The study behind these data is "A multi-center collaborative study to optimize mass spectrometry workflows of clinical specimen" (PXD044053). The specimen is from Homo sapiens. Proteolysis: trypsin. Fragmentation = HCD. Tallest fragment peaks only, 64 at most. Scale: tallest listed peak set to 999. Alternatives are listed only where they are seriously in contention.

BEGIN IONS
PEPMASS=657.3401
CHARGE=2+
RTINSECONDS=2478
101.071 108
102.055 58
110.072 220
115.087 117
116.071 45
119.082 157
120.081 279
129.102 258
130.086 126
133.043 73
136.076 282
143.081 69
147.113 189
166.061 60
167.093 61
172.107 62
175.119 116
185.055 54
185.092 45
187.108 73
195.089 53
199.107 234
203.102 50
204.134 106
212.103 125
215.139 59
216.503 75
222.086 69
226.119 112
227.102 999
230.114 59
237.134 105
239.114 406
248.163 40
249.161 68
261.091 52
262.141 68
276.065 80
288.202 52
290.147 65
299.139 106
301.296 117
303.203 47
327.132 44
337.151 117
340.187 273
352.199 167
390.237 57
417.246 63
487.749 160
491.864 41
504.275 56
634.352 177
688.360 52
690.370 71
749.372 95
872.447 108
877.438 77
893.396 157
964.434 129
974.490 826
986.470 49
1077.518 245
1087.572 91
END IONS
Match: PELPQDGTSTLR
Chance of being right: 0.99
Modified residues: none
Elemental formula: C55H92N16O21
Monoisotopic mass: 1312.6623 Da
Share of listed intensity explained: 38%
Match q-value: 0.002
Organism: Homo sapiens
Observed mass: 1312.666 Da
Residues the ladder does not order: P1-E2, G7-T10
Matched peaks: 101.071 is immonium Q, 102.055 is immonium E, 175.119 is y1, 199.107 is a2, 227.102 is b2, 288.202 is y2, 340.187 is b3, 487.749 is y9^2, 634.352 is y6, 749.372 is y7, 877.438 is y8, 974.490 is y9, 1087.572 is y10